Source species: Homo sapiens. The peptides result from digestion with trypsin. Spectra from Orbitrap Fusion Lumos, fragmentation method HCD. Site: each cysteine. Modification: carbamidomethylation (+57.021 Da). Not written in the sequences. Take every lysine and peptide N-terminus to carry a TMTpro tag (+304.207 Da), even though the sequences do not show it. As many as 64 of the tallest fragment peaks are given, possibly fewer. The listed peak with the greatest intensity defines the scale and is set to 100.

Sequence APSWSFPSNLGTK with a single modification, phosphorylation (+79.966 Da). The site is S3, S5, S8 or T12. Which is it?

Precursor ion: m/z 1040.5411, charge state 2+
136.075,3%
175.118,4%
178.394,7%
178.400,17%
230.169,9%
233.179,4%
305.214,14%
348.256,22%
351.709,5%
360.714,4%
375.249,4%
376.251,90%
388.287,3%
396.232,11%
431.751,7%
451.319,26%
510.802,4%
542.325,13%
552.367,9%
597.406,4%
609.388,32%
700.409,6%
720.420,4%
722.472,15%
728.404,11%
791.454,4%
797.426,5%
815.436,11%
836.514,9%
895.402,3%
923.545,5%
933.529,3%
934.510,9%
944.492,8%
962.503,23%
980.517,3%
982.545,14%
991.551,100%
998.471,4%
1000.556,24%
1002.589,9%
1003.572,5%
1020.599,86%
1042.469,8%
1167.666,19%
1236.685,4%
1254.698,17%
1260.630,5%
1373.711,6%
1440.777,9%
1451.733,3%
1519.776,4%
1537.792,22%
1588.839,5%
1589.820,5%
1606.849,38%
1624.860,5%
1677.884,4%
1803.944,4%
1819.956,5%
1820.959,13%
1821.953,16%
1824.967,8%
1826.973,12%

The position is S3, as in APS(+79.97)WSFPSNLGTK. Placement on S3 fits y9 at 1254.698 and y10 at 1440.777; placement on S5 does not. There is a fit between y7 at 1020.599, y8 at 1167.666 and y9 at 1254.698 and S3, and none between y7 at 1020.599, y8 at 1167.666 and y9 at 1254.698 and S8. y3 at 609.388, y7 at 1020.599 and y8 at 1167.666 can be matched with the modification on S3, but not with it on T12.

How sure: secure
Peak labels:
305.214 whole tag
348.256 a1
376.251 b1
451.319 y1
510.802 y7²⁺
542.325 b3-H3PO4
552.367 y2
609.388 y3
722.472 y4
728.404 b4-H3PO4
815.436 b5-H3PO4
836.514 y5
895.402 b5-H2O
923.545 y6
962.503 b6-H3PO4
991.551 prec-H3PO4²⁺
1002.589 y7-H2O
1003.572 y7-NH3
1020.599 y7
1042.469 b6-H2O
1167.666 y8
1236.685 y9-H2O
1254.698 y9
1260.630 b9-H3PO4
1373.711 b10-H3PO4
1440.777 y10
1606.849 y12-H3PO4